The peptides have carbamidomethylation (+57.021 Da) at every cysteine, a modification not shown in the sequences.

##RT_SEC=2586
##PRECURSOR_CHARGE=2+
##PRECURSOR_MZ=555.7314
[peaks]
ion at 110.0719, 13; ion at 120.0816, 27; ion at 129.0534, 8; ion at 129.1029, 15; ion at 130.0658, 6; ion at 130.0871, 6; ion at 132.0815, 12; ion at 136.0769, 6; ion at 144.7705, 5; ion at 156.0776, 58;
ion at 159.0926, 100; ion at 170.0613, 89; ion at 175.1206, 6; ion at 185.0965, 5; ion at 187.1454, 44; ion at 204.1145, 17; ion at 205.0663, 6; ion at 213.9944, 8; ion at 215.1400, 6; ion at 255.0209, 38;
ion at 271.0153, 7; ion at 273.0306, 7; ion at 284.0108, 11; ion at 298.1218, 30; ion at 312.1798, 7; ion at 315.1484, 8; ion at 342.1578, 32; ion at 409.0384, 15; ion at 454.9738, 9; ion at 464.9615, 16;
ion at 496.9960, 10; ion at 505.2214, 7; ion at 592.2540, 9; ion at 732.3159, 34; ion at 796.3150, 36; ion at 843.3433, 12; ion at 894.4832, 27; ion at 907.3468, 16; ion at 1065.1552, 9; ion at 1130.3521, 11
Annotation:
* 159.0926 = Imm-W
* 156.0776 = y1
* 796.3150 = y6
* 732.3159 = y6-CH4SO
* 342.1578 = y2
* 298.1218 = b2-NH3
* 907.3468 = y7-NH3
* 110.0719 = Imm-H
* 592.2540 = y4
* 315.1484 = b2
* 505.2214 = y3
* 136.0769 = Imm-Y
Leading candidate: WQGM[Oxidation]SYWH
Assignment confidence: secure, 99%
Monoisotopic mass: 1109.4389 Da; Matched intensity: 44%; Bonds covered: 5 of 7; Taxon: Homo sapiens; Observed mass: 1109.448 Da; Residues the ladder does not order: W1-Q2, G3-M4

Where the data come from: The material is from Homo sapiens. Fragmentation was carried out by HCD.